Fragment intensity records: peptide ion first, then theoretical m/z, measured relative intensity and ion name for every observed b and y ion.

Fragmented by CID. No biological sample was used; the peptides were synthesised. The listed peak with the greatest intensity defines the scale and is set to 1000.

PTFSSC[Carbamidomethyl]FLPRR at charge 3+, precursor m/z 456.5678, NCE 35
585.2979	1000 [y9++]
635.8217	930 [y10++]
511.7636	200 [y8++]
199.1077	100 [b2]
428.2728	70 [y3]
468.2476	70 [y7++]
346.1761	20 [b3]
424.7316	20 [y6++]
433.2082	20 [b4]
175.1190	10 [y1]
331.2201	10 [y2]

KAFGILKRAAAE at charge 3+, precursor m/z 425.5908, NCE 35
573.8351	1000 [y11++]
538.3166	390 [y10++]
564.3560	130 [b11++]
517.2729	80 [y5]
148.0604	70 [y1]
361.1718	70 [y4]
464.7823	70 [y9++]
379.7296	60 [y7++]
528.8375	60 [b10++]
645.3679	60 [y6]
404.2292	50 [b4]
219.0975	30 [y2]
323.1876	30 [y6++]
758.4519	30 [y7]
928.5574	30 [y9]
347.2078	10 [b3]
630.3973	10 [b6]

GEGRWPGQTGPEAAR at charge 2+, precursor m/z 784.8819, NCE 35
691.8499	1000 [y13++]
983.4905	210 [y10]
1169.5698	100 [y11]
400.1939	80 [b4]
1252.5706	70 [b12]
317.1932	50 [y3]
586.2732	50 [b5]
600.3100	40 [y6]
683.3260	40 [b6]
701.3577	40 [y7]
740.3475	40 [b7]
1394.6448	40 [b14]
585.2885	30 [y11++]
1026.4752	30 [b10]
492.2489	20 [y10++]
543.2885	20 [y5]
663.3391	20 [y12++]
756.3711	20 [y14++]
868.4060	20 [b8]
886.4377	20 [y9]
969.4537	20 [b9]
626.7889	10 [b12++]
662.3074	10 [b13++]
697.8260	10 [b14++]
829.4163	10 [y8]

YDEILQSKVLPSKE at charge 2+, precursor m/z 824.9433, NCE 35
1189.6464	1000 [b10]
460.2402	600 [y4]
1128.6624	330 [y10]
751.4167	320 [b13++]
1076.5623	300 [b9]
887.5197	240 [y8]
685.8981	230 [y12++]
1015.5782	230 [y9]
573.3243	210 [y5]
408.1401	120 [b3]
800.4876	120 [y7]
521.2242	100 [b4]
621.3768	100 [y11++]
762.3668	100 [b6]
672.3926	90 [y6]
849.3989	90 [b7]
634.3083	80 [b5]
977.4938	70 [b8]
1373.7311	70 [b12]
279.0975	50 [b2]
363.1874	50 [y3]
743.4116	50 [y13++]
1241.7463	50 [y11]
276.1554	40 [y2]
538.7848	30 [b9++]
564.8348	30 [y10++]
687.3692	30 [b12++]
1286.6991	30 [b11]
1370.7889	30 [y12]
444.2635	10 [y8++]
508.2928	10 [y9++]
643.8531	10 [b11++]